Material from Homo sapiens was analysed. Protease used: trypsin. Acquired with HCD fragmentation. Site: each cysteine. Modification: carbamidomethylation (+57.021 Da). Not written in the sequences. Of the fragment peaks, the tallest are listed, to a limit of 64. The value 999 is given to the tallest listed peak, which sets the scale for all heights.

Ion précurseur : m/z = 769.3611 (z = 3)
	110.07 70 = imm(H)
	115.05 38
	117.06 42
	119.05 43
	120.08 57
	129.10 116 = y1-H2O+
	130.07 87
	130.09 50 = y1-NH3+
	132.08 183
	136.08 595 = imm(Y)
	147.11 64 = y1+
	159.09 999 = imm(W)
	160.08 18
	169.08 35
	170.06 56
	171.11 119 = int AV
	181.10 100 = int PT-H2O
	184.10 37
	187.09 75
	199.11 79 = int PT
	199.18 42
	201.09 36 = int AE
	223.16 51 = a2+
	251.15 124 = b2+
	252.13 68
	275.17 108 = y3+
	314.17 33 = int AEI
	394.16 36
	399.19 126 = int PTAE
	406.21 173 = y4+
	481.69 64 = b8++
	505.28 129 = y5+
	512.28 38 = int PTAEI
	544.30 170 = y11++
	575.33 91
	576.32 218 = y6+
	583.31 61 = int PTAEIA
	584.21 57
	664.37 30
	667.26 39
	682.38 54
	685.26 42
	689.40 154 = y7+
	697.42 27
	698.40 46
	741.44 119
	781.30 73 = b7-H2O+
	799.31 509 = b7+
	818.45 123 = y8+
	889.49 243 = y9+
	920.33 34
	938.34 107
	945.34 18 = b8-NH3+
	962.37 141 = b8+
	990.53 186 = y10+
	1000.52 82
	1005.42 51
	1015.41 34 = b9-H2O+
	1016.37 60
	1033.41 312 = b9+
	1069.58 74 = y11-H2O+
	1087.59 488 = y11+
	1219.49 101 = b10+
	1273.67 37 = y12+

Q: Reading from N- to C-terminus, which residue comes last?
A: Residue: lysine (K).

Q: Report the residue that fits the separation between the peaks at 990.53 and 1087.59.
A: The two peaks differ by 97.06; this matches proline (P), residue mass 97.05.

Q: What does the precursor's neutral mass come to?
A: Evaluating 3 × (m/z − 1.00728) gives 2305.061 Da.

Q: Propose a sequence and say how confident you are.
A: HLCGDTN(deam)YAWPTAEIAVMGAK
Match confidence: 99%

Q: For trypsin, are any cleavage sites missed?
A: It has none.

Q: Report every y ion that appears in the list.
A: y1, y3, y4, y5, y6, y7, y8, y9, y10, y11 and y12.